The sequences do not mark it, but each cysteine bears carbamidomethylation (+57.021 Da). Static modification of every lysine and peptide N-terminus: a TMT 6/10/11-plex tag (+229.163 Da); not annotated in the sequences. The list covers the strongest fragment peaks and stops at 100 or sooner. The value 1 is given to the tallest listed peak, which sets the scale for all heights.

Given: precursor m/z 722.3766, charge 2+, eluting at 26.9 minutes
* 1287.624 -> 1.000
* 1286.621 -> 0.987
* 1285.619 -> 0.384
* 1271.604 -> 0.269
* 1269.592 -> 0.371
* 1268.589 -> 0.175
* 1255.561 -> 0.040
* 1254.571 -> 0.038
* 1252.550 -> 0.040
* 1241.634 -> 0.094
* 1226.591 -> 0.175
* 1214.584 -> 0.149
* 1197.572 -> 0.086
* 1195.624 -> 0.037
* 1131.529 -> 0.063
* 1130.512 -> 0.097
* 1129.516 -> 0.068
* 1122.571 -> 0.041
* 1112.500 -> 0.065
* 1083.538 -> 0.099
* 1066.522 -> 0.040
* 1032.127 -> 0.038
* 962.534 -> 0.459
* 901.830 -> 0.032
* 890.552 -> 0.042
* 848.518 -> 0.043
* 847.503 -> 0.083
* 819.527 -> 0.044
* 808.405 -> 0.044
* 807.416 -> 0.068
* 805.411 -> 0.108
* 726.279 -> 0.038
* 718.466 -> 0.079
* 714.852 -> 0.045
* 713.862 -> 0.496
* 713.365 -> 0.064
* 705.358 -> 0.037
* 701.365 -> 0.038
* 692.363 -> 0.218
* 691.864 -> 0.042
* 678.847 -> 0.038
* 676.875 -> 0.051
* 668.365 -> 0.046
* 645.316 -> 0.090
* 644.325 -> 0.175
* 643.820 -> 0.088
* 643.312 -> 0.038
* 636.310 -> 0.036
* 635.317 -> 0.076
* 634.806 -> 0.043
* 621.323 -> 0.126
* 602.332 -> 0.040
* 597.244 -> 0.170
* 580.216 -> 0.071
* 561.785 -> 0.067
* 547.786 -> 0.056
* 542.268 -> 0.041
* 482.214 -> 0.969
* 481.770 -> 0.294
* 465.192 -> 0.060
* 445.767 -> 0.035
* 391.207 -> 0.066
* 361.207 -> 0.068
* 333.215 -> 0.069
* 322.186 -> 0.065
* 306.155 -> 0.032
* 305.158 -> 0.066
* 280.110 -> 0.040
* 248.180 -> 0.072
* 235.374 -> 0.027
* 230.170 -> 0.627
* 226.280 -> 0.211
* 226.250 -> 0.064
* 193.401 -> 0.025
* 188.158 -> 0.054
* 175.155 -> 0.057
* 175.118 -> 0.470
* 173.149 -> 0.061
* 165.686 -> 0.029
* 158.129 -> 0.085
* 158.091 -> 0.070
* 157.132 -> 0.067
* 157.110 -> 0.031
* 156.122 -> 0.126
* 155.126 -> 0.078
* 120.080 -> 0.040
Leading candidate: MKEDCFR (prob. 99%)
Chemical formula: C56[13C]8H104N14[15N]2O17S2
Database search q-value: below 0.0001
From protein: Dipeptidyl peptidase 1 (CTSC, P53634)
Location: 333-339
Taxon: Homo sapiens
Fragment ions:
  120.080 F immonium
  158.091 y1-NH3
  175.118 y1
  230.170 whole tag
  305.158 y2-NH3
  322.186 y2
  333.215 a1
  361.207 b1
  465.192 y3-NH3
  481.770 b4++
  482.214 y3
  542.268 y6++
  561.785 b5++
  580.216 y4-NH3
  597.244 y4
  602.332 int(KED)
  635.317 b6++
  713.365 precursor-H2O++
  713.862 precursor-NH3++
  718.466 b2
  726.279 y5
  819.527 a3
  847.503 b3
  962.534 b4
  1066.522 y6-NH3
  1083.538 y6
  1122.571 b5

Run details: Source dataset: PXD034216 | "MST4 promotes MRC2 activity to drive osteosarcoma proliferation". Origin (species): Homo sapiens. The sample: strain: SaOS-2; material: osteosarcoma cells; tmt mix: MST4 overexpression and empty vector control, three replicates each. Digestion: trypsin. Spectra were recorded on Orbitrap Fusion using HCD fragmentation.